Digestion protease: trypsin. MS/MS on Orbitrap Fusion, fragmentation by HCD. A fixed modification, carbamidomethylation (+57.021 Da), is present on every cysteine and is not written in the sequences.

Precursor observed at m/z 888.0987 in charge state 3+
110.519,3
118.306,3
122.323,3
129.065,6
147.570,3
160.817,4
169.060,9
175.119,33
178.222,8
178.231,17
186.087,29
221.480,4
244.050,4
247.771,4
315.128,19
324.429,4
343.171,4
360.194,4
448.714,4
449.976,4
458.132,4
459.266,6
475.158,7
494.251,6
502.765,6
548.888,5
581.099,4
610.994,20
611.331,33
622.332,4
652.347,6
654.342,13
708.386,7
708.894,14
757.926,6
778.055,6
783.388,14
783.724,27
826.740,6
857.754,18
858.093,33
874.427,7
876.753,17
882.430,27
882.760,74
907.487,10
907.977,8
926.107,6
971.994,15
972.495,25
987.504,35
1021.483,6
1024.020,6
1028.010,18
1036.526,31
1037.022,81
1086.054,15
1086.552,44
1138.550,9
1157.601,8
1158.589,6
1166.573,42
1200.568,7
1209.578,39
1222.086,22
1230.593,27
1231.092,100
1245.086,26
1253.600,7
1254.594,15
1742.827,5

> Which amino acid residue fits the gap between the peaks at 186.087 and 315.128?
A gap of 129.041 fits glutamate (E), residue mass 129.043.

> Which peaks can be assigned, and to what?
mz,ion
175.119,y1 +R
360.194,y3 +NA
459.266,y4 +V
622.332,y5 +Y
502.765,y8^2+ +PRE
708.386,y12^2+
757.926,y13^2+ +V
783.388,y19^3+
186.087,b2 +GQ
315.128,b3 +E
475.158,b4 +C
343.171,y3-NH3
987.504,y8-NH3
494.251,y8-NH3^2+
1157.601,y10-NH3
971.994,y16-NH3^2+
1036.526,y17-NH3^2+
1086.054,y18-NH3^2+
1230.593,y20-NH3^2+
169.060,b2-NH3
458.132,b4-NH3
1200.568,b20-NH3^2+
882.430,prec-NH3^3+
783.724,y19^3+ M+1
882.760,prec-NH3^3+ M+1
972.495,y16-NH3^2+ M+1

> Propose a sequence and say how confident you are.
GQECVEECRVLQGLPREYVNAR
Certainty: 99%